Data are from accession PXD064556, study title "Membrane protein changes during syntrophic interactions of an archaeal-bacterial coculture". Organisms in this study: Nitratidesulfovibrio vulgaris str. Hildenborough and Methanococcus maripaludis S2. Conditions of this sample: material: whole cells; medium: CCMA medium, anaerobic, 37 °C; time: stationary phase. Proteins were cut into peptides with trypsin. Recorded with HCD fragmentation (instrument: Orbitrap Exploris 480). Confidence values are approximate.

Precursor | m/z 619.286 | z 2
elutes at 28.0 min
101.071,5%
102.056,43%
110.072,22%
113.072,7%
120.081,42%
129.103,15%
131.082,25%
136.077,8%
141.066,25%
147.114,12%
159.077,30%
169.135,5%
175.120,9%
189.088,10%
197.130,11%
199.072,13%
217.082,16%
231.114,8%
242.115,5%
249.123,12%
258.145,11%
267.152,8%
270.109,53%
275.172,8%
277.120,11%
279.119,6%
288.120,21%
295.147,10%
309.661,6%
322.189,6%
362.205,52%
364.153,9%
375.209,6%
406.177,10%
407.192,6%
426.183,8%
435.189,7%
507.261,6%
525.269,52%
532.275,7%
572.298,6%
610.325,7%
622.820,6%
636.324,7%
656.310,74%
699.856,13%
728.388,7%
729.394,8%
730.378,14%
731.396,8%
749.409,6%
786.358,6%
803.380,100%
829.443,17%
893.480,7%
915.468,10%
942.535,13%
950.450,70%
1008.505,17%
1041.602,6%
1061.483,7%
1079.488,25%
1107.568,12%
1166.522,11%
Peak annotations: {"y6": 803.380, "y5": 656.310, "y7": 950.450, "b3-H2O": 270.109, "y4": 525.269, "y3": 362.205, "imm(E)": 102.056, "imm(F)": 120.081, "b2": 159.077, "a2": 131.082, "y8": 1079.488, "b2-H2O": 141.066, "b3": 288.120, "int(SE)": 217.082, "y1-H2O": 129.103, "int(SE-H2O)": 199.072, "int(EF-CO)": 249.123, "y1": 147.114, "y9": 1166.522, "y2-NH3": 258.145, "int(EF)": 277.120, "int(SE-CO)": 189.088, "int(FF)": 295.147, "int(SEF)": 364.153, "int(FF-CO)": 267.152, "y2": 275.172, "imm(Y)": 136.077, "y8-H2O": 1061.483, "b4": 435.189, "a4": 407.192, "y6-NH3": 786.358, "y4-H2O": 507.261, "int(FM)": 279.119, "imm(Q)": 101.071}
Match: ASEFFMYSQK
Assignment confidence: very strong, 99%
Mods: none
Formula: C57H80N12O17S
Backbone bonds with an ion: 9 of 9
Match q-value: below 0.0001
Observed mass: 1236.557 Da
Further peaks fit a co-eluting peptide: EHRVNIIDTPGHVDFTIEVER (4+), giving y1 175.120, y4 532.275, b5 636.324, b6 749.409, y7 893.480, y8 1008.505, y9 1107.568